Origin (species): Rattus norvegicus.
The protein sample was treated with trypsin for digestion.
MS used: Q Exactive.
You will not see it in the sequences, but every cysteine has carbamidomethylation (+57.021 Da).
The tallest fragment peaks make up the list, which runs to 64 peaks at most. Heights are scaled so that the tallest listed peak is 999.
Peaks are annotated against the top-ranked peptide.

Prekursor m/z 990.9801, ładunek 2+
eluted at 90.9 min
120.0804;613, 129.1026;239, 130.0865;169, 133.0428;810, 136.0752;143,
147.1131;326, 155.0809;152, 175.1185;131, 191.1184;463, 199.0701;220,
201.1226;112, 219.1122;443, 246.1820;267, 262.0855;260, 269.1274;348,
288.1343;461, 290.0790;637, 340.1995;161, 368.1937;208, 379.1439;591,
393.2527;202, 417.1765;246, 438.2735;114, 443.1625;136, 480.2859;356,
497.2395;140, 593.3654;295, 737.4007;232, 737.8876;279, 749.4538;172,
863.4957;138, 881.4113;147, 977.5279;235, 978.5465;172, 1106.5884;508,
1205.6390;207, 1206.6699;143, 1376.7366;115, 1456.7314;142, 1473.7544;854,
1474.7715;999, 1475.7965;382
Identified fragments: y1 (147.1131) | y2 (246.1820) | y3 (393.2527) | y4 (480.2859) | y5 (593.3654) | y7 (749.4538) | y8 (863.4957) | y9 (977.5279) | y10 (1106.5884) | y11 (1205.6390) | y13 (1376.7366) | y14 (1473.7544) | y14++ (737.4007) | b2 (219.1122) | b3 (379.1439) | y1-H2O (129.1026) | y1-NH3 (130.0865) | y14-NH3 (1456.7314) | a2 (191.1184) | PG internal (155.0809) | LS internal (201.1226) | CE-CO internal (262.0855) | CE internal (290.0790) | PGNV internal (368.1937) | PGNVE internal (497.2395) | imm(F) (120.0804) | imm(C(cam)) (133.0428)
Best candidate: AFCEPGNVENNGVLSFVK
Conf.: 0.99
Modifications: only the fixed ones | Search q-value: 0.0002 | Taxon: Rattus norvegicus | Order taken from the database: A1-F2, G6-N7, G12-V13